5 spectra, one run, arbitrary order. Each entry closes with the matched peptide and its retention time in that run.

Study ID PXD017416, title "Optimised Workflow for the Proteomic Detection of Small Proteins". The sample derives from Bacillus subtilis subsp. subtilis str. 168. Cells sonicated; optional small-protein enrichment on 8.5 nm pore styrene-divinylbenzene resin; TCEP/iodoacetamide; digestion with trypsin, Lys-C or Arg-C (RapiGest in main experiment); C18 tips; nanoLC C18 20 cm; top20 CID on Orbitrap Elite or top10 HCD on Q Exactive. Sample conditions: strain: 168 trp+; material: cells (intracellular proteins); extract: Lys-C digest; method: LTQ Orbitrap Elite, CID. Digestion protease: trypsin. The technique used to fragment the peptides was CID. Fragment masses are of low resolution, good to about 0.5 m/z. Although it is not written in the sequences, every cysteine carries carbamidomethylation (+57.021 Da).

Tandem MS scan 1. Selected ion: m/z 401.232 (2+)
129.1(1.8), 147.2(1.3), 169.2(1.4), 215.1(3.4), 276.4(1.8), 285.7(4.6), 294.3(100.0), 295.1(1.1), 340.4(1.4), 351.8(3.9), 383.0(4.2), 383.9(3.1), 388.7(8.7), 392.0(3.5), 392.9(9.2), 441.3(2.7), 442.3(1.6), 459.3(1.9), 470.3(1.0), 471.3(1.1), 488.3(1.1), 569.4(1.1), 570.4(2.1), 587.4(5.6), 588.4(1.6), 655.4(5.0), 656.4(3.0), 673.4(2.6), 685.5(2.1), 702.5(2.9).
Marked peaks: [(147.2, "y1"), (587.4, "y5"), (294.3, "y5^2"), (702.5, "y6"), (351.8, "y6^2"), (215.1, "b2"), (655.4, "b6"), (570.4, "y5-NH3"), (685.5, "y6-NH3"), (588.4, "y5 13C")]
Call: VDVRANK, 0.99
tR = 9.0 min

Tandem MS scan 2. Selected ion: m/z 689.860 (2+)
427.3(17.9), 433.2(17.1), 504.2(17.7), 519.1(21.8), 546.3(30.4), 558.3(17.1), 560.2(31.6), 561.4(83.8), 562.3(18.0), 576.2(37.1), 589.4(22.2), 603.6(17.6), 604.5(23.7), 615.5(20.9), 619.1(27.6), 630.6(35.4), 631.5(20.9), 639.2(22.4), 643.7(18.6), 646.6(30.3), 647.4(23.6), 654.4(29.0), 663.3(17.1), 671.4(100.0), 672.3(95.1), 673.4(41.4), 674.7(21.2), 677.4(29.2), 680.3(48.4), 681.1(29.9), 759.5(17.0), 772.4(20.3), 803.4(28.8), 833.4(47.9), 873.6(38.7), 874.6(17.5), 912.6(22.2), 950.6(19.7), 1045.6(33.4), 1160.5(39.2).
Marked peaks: [(433.2, "y4"), (546.3, "y5"), (803.4, "y8"), (576.2, "b5"), (833.4, "b8"), (1045.6, "b10"), (1160.5, "b11"), (558.3, "b5-H2O")]
Call: VEIFSAGEIVDVT, 0.99
tR = 54.6 min

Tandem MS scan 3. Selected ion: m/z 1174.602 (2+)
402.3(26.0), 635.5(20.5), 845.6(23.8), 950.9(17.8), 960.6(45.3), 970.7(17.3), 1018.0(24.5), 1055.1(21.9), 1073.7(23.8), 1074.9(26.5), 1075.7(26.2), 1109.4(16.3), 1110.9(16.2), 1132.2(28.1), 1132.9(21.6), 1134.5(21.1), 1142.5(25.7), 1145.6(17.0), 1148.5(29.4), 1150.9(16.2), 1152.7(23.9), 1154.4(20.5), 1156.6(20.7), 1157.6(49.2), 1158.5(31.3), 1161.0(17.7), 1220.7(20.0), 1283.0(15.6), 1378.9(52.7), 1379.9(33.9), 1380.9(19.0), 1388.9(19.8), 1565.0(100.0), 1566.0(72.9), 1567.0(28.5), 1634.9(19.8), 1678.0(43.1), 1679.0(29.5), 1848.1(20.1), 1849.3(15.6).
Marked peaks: [(402.3, "y4"), (845.6, "y8"), (960.6, "y9"), (1073.7, "y10"), (1220.7, "y11"), (1378.9, "y13"), (1565.0, "y15"), (1678.0, "y16"), (1018.0, "y20^2"), (1074.9, "y21^2"), (970.7, "b10"), (1388.9, "b14"), (1634.9, "b16"), (1848.1, "b18"), (1110.9, "b12-H2O"), (1379.9, "y13 13C"), (1566.0, "y15 13C"), (1679.0, "y16 13C")]
Call: SINIGSVIGEGTM(ox)IDMNVVLGGR, 0.99
tR = 59.9 min

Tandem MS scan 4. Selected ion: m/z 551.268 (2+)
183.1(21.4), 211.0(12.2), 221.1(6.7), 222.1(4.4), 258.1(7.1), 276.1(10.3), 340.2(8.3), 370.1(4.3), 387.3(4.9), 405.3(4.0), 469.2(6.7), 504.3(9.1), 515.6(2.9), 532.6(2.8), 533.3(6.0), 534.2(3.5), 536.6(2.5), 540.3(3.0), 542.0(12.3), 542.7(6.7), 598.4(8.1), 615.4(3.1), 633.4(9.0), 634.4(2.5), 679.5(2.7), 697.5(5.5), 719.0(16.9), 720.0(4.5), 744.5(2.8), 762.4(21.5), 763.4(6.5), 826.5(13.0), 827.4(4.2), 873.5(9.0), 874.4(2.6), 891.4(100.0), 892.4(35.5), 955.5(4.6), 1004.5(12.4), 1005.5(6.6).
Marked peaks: [(276.1, "y2"), (405.3, "y3"), (504.3, "y4"), (633.4, "y5"), (762.4, "y6"), (891.4, "y7"), (1004.5, "y8"), (211.0, "b2"), (340.2, "b3"), (469.2, "b4"), (598.4, "b5"), (697.5, "b6"), (826.5, "b7"), (955.5, "b8"), (258.1, "y2-H2O"), (387.3, "y3-H2O"), (615.4, "y5-H2O"), (744.5, "y6-H2O"), (873.5, "y7-H2O"), (679.5, "b6-H2O"), (183.1, "a2"), (542.0, "precursor-H2O^2"), (634.4, "y5 13C"), (763.4, "y6 13C"), (827.4, "b7 13C"), (892.4, "y7 13C"), (1005.5, "y8 13C")]
Call: PIEEEVEEK, 0.99
tR = 18.5 min

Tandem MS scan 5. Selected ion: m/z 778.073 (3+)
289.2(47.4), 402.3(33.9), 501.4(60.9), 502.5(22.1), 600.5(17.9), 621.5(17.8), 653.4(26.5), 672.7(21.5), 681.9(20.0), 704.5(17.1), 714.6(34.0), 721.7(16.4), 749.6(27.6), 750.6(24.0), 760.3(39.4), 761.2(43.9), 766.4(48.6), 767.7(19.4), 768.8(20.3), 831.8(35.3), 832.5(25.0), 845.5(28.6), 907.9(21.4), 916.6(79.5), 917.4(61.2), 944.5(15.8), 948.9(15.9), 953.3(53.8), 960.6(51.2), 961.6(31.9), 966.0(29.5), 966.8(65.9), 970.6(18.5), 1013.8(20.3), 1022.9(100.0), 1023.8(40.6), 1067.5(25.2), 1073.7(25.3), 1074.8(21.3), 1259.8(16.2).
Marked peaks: [(289.2, "y3"), (402.3, "y4"), (501.4, "y5"), (600.5, "y6"), (714.6, "y7"), (845.5, "y8"), (960.6, "y9"), (1073.7, "y10"), (681.9, "y13^2"), (831.8, "y16^2"), (953.3, "y19^2"), (970.6, "b10"), (1259.8, "b13"), (916.6, "b18^2"), (966.0, "b19^2"), (1022.9, "b20^2"), (621.5, "b13-H2O^2"), (1013.8, "b20-H2O^2"), (653.4, "y12^2 or b7-H2O"), (502.5, "y5 13C"), (961.6, "y9 13C"), (1074.8, "y10 13C")]
Call: SINIGSVIGEGTMIDMNVVLGGR, 0.99
tR = 63.8 min